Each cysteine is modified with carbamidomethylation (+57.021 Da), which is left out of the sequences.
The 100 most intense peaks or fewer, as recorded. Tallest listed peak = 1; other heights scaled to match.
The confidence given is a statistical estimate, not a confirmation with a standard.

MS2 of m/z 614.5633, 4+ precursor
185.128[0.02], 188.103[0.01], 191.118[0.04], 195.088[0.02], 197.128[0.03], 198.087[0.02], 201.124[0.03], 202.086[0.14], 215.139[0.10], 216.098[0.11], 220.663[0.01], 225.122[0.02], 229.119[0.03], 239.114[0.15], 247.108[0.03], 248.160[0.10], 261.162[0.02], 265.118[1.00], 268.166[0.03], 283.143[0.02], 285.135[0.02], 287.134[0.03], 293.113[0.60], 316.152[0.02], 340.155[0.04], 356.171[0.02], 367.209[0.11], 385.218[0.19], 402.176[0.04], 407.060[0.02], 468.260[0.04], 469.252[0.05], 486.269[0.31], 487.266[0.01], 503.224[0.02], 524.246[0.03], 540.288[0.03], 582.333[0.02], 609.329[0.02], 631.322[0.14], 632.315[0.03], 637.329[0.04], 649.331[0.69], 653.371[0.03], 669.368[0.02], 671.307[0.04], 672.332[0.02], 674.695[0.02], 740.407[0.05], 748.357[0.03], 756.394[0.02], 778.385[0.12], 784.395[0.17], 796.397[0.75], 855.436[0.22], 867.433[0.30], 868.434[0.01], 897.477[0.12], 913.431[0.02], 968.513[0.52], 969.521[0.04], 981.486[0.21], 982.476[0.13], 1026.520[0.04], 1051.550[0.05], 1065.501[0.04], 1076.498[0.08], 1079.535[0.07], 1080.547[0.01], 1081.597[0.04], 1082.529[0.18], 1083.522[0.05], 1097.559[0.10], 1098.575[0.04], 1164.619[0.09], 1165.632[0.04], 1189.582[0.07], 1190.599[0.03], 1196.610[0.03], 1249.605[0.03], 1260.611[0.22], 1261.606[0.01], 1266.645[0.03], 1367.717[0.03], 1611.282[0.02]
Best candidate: YELDSLAHFLALTNAFYTHTK
Certainty: 99%
Mods: none
Theoretical neutral mass: 2454.2220 Da
Error: +0.9 ppm
Intensity explained: 69%
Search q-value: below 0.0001
Protein: Glycoside hydrolase family 125 protein (SMACR_04773, A0A8S9A6F4)
Protein's organism: Sordaria macrospora
Precursor neutral mass: 2454.224 Da
Order not fixed by the main ion series: Y1-E2, L3-F9, T20-K21
Fragment annotation:
248.160: y2 +TK
385.218: y3 +H
486.269: y4 +T
649.331: y5 +Y
796.397: y6 +F
867.433: y7 +A
981.486: y8 +N
1082.529: y9 +T
1266.645: y11 +AL
293.113: b2 +YE
1076.498: b9
1189.582: b10 +L
1260.611: b11 +A
367.209: y3-H2O
468.260: y4-H2O
631.322: y5-H2O
778.385: y6-H2O
1065.501: y9-NH3
1249.605: y11-NH3
265.118: a2
185.128: LA internal
188.103: TN-CO internal
197.128: LT-H2O internal
198.087: TN-H2O internal
201.124: SL internal
215.139: LT internal
216.098: TN internal
229.119: LD internal
239.114: TH internal
261.162: FL internal
285.135: HF internal
287.134: TNA internal
316.152: LDS internal
356.171: AHF internal
402.176: YTH internal
469.252: LAHF internal
503.224: YTHT internal
868.434: y7 iso1
1261.606: b11 iso1

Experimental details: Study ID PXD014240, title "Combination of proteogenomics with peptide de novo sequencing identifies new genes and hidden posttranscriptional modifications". The material is from Sordaria macrospora. Conditions of this sample: strain: R19027 (wild type); genotype: wild type; genome: PRJNA391581; material: mycelium; time: 7 days; medium: BMM liquid medium; method: trypsin digestion, pH 8. Protein cleavage by trypsin.